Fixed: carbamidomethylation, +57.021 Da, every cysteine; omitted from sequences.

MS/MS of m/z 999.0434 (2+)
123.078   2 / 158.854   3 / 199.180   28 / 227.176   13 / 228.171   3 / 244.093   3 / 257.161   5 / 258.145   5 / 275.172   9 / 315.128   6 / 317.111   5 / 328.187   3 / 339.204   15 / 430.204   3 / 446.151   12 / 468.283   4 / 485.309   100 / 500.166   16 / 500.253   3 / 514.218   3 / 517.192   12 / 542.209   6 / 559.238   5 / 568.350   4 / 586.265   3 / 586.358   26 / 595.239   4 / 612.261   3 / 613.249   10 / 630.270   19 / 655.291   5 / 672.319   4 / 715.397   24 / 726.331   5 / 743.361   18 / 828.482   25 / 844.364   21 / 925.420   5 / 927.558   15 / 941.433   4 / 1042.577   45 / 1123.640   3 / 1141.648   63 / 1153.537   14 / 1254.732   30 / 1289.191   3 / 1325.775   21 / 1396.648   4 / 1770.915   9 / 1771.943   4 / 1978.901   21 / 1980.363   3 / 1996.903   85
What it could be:
1. IISDNEAIVDVIETPLQK (confidence 0.99)
Precursor error: -0.3 ppm
Share of listed intensity explained: 66%
Cleavages seen: 11 of 17
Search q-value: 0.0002
Order not fixed by the main ion series: S3-E6, P15-L16, Q17-K18
Interpreted peaks: a2 199.180, b2 227.176, int NE 244.093, y2-18 257.161, y2-17 258.145, y2 275.172, int NEA 315.128, int SDN 317.111, int IVD 328.187, int PLQ 339.204, int SDNE 446.151, y4-17 468.283, y4 485.309, y5-18 568.350, y5 586.358, b6-17 655.291, b6 672.319, y6 715.397, b7-17 726.331, b7 743.361, y7 828.482, y8 927.558, y9 1042.577, y10-18 1123.640, y10 1141.648, y11 1254.732, y12 1325.775, y16 1770.915

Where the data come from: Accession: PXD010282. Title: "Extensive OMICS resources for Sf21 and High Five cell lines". The study covers Spodoptera frugiperda and Trichoplusia ni. Recorded for this sample: strain: High Five; material: cells; extract: tryptic peptides, high pH reversed-phase prefractionated; method: MaxQuant Andromeda peak list, HCD FTMS. The sample was digested using trypsin. Where isotope peaks gave a fragment's charge, it was converted to its singly charged m/z.